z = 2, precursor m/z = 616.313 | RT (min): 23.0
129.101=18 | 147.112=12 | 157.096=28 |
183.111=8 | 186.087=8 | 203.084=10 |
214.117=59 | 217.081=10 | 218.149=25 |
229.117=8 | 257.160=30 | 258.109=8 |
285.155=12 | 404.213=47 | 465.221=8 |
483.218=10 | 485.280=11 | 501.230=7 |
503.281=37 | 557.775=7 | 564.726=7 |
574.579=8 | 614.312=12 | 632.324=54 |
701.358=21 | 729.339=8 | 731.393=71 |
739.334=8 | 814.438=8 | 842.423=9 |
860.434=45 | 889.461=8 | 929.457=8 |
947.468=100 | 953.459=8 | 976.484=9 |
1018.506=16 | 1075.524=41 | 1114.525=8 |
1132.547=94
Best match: VGGASEVEVGEAK
Posterior probability: 99%
Matched intensity: 87%
Bond coverage: 11 of 12
Measured neutral mass: 1230.611 Da
Residues whose order the peaks leave open: G10-E11
Matched peaks:
129.10 → a2
147.11 → y1
157.10 → b2
186.09 → GGA internal
214.12 → b3
217.08 → SE internal
218.15 → y2
229.12 → EV internal
257.16 → a4
258.11 → GEA internal
285.16 → b4
404.21 → y4
483.22 → b6-H2O
501.23 → b6
503.28 → y5
557.78 → y12-H2O++
614.31 → y6-H2O
632.32 → y6
729.34 → b8
731.39 → y7
842.42 → y8-H2O
860.43 → y8
929.46 → y9-H2O
947.47 → y9
1018.51 → y10
1075.52 → y11
1114.53 → y12-H2O
1132.55 → y12

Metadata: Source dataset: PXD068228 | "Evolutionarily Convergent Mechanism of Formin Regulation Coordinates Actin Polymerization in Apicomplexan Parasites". The sample under study is from Toxoplasma gondii ME49. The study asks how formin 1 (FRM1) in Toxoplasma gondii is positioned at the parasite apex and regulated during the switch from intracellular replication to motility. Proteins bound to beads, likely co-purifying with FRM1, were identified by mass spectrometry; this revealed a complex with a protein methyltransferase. Sample details: strain: ME49; extract: in-gel tryptic digest. The protease used was trypsin. Run on Orbitrap Eclipse.